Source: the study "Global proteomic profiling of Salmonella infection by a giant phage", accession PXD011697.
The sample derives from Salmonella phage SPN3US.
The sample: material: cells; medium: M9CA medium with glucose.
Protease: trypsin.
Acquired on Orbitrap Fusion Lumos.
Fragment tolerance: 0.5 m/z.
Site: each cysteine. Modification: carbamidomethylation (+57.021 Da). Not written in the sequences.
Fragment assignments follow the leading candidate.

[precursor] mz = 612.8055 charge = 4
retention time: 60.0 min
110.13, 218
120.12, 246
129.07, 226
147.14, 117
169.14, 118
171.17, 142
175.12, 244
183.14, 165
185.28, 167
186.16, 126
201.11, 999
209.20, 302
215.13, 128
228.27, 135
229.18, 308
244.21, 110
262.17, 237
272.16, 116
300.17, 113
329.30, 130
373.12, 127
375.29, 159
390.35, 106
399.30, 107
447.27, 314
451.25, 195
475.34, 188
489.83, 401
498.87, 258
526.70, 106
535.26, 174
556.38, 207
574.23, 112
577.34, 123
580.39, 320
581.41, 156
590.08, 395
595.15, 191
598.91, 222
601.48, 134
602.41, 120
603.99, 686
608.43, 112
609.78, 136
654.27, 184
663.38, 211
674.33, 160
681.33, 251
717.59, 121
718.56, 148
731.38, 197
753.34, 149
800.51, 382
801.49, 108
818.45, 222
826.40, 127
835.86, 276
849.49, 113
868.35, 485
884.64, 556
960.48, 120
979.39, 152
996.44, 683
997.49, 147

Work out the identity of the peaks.
175.12 = y1, 475.34 = y4, 603.99 = y5, 960.48 = y8, 598.91 = y10 2+, 800.51 = y13 2+, 835.86 = y14 2+, 884.64 = y15 2+, 209.20 = b2, 451.25 = b4, 580.39 = b5, 681.33 = b6, 849.49 = b8, 996.44 = b9, 498.87 = b9 2+, 272.16 = y2-H2O, 590.08 = y15 3+ or y10-H2O 2+, 608.43 = precursor-H2O 4+, 110.13 = imm(H), 120.12 = imm(F), 581.41 = b5 isotope, 997.49 = b9 isotope

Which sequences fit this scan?
  HALEETPAFQQHVDKLEQGDR: 0.99